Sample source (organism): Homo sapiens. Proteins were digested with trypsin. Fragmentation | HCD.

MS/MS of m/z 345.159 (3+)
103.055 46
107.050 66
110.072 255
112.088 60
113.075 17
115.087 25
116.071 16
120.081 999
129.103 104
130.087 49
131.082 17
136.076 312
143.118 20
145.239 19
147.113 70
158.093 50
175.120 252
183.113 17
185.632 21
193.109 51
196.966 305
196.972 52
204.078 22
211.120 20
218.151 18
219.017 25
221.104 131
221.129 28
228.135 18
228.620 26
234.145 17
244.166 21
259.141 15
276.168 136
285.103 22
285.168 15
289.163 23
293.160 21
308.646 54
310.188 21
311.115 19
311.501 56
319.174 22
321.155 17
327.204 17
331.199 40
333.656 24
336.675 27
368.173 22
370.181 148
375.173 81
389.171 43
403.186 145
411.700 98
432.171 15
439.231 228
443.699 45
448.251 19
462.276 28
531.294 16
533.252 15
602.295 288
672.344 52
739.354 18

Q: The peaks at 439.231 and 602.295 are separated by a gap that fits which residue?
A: That is a gap of 163.064, so it matches tyrosine (Y) (residue mass 163.063).

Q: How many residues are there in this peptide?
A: It has 7 residues.

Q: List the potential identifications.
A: {"FM(+15.99)HYYTR": 0.99}

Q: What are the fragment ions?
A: 120.081 immonium F; 136.076 immonium Y; 602.295 y(4); 110.072 immonium H; 175.120 y(1); 439.231 y(3); 370.181 y(5)²⁺; 276.168 y(2); 411.700 y(6)-CH4SO²⁺; 112.088 immonium R-NH3; 158.093 y(1)-NH3; 443.699 y(6)²⁺; 285.103 internal M(+15.99)H; 368.173 b(3)-CH4SO; 739.354 y(5); 259.141 y(2)-NH3; 432.171 b(3)

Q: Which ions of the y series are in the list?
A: y1, y2, y3, y4, y5 and y6.

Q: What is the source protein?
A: Ankyrin repeat and IBR domain-containing protein 1 (ANKIB1, Q9P2G1), residues 598 to 604.

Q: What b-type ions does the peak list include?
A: b3.

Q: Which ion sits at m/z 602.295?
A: m/z 602.295, ion y(4), the last 4 residues (YYTR), charge 1+.